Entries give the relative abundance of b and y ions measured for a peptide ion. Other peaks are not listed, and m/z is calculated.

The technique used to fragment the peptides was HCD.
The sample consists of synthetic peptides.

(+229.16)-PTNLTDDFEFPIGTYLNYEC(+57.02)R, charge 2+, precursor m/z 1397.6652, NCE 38
175.119, 40 [y1];
335.150, 63 [y2];
428.271, 40 [b2];
464.192, 13 [y3];
542.314, 100 [b3];
627.255, 18 [y4];
655.398, 50 [b4];
741.298, 14 [y5];
756.445, 27 [b5];
854.383, 14 [y6];
871.472, 54 [b6];
986.499, 94 [b7];
1017.446, 15 [y7];
1133.568, 14 [b8];
1175.515, 19 [y9];
1262.610, 39 [b9];
1385.652, 26 [y11];
1409.679, 18 [b10]

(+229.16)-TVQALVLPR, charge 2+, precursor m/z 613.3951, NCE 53
175.119, 56 [y1];
272.172, 49 [y2];
331.218, 62 [b1];
385.256, 10 [y3];
430.286, 51 [b2];
484.324, 6 [y4];
558.345, 100 [b3];
597.408, 3 [y5];
629.382, 79 [b4];
668.445, 2 [y6];
742.466, 17 [b5];
796.504, 2 [y7];
841.534, 2 [b6];
895.572, 2 [y8]

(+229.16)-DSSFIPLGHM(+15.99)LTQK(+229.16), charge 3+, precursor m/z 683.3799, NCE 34
345.197, 6 [b1];
376.276, 85 [y1];
432.229, 4 [b2];
501.784, 23 [y6^2];
504.334, 37 [y2];
519.261, 12 [b3];
530.295, 12 [y7^2];
592.319, 42 [b9^2];
605.382, 65 [y3];
635.363, 23 [y9^2];
665.837, 35 [b10^2];
666.330, 81 [b4];
718.466, 58 [y4];
779.414, 100 [b5];
865.501, 17 [y5];
876.466, 4 [b6];
989.551, 12 [b7];
1046.572, 27 [b8]

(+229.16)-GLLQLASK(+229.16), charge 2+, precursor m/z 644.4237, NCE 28
287.192, 13 [b1];
376.276, 35 [y1];
400.276, 76 [b2];
463.308, 69 [y2];
513.360, 82 [b3];
534.345, 93 [y3];
641.418, 100 [b4];
647.429, 83 [y4];
754.502, 68 [b5];
775.488, 66 [y5];
825.540, 48 [b6];
888.572, 46 [y6];
912.572, 17 [b7];
1001.656, 13 [y7]

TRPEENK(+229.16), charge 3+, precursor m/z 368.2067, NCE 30
258.156, 49 [b2];
307.151, 5 [b5^2];
355.209, 6 [b3];
376.276, 100 [y1];
484.251, 64 [b4];
490.319, 49 [y2];
501.283, 12 [y6^2];
613.294, 29 [b5];
619.361, 5 [y3]

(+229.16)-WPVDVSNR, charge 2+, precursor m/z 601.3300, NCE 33
175.119, 22 [y1];
376.194, 4 [y3];
416.250, 74 [b1];
475.262, 86 [y4];
590.289, 4 [y5];
612.371, 8 [b3];
689.358, 3 [y6];
727.398, 67 [b4];
786.410, 100 [y7];
826.466, 8 [b5];
913.498, 8 [b6];
1027.541, 7 [b7]